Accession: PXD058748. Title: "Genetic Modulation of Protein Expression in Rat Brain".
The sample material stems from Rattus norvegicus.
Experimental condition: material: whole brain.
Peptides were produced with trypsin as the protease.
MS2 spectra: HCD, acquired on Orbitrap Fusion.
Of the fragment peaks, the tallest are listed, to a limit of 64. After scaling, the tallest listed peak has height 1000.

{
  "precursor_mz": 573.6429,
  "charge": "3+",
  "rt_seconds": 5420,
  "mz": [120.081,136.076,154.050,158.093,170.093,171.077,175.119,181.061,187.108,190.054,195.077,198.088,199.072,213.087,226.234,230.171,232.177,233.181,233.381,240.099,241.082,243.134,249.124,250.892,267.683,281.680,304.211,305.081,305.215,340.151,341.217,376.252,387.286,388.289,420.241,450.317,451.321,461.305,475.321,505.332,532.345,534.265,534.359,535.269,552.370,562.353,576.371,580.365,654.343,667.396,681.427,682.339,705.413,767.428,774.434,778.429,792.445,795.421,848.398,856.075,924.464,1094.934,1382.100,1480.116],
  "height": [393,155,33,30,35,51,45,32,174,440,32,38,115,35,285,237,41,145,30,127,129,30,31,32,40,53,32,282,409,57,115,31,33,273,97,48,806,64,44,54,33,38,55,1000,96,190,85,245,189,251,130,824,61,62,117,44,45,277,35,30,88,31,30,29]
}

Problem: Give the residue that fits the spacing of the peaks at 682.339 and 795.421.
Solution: The spacing of 113.082 matches leucine or isoleucine (L/I), whose residue mass is 113.084.

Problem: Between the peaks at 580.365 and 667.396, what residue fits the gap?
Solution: A difference of 87.031 is observed; it matches serine (S), residue mass 87.032.

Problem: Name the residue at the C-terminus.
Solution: Lysine, i.e. K.

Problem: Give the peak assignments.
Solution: 451.321 y1+ | 580.365 y2+ | 667.396 y3+ | 420.241 b1+ | 535.269 b2+ | 682.339 b3+ | 795.421 b4+ | 924.464 b5+ | 562.353 y2-H2O+ | 281.680 y2-H2O++ | 778.429 y4-NH3+ | 654.343 a3+ | 767.428 a4+ | 243.134 int. LE | 120.081 F immonium | 305.215 intact tag

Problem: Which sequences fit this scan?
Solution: [TMTpro]-DDFLEQSEK[TMTpro] (confidence 99%)

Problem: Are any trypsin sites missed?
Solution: Count: 0.

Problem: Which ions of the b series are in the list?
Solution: b1, b2, b3, b4 and b5.